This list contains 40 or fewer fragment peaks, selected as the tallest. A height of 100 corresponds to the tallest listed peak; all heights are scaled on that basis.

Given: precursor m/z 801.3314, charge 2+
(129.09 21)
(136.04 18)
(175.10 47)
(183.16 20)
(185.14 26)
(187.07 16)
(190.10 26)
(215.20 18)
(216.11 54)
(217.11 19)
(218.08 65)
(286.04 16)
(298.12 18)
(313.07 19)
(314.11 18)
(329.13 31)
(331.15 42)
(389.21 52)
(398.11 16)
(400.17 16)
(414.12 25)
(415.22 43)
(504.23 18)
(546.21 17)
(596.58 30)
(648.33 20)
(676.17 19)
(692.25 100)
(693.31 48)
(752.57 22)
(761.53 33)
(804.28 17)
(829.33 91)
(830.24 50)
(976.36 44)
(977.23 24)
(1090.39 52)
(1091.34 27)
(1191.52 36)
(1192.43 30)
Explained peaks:
175.10  y1
389.21  y3
504.23  y4
692.25  y6
829.33  y7
415.22  y7++
976.36  y8
1090.39  y9
546.21  y9++
218.08  b2
331.15  b3
313.07  b3-H2O
414.12  b4-H3PO4
190.10  a2
752.57  precursor-H3PO4++
693.31  y6 isotope
830.24  y7 isotope
977.23  y8 isotope
1091.34  y9 isotope
Call: NCLT(ph)NFHGMDLTR
Confidence: 99%
Molecular formula: C63H101N20O23PS2
Explained intensity: 62%
Protein match: Small ribosomal subunit protein eS1 (Rps3a, P97351)
Protein positions: 95-107
Organism: Mus musculus
Observed mass: 1600.648 Da
Stretches of unproven order: N1-C2, G8-M9, L11-T12

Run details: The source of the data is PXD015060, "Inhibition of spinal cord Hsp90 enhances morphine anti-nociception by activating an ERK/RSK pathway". Sample species: Mus musculus. Spinal cord lysates (100 µg) separated by 10% SDS-PAGE, Coomassie stained, each lane cut into six slices, in-gel trypsin digestion, C18 desalting; LC-MS/MS on Orbitrap Fusion Lumos. Experimental condition: material: spinal cord lysate; extract: SDS-PAGE gel slice, in-gel trypsin digest. The instrument used was Orbitrap Fusion Lumos. Fragment tolerance: 0.5 m/z.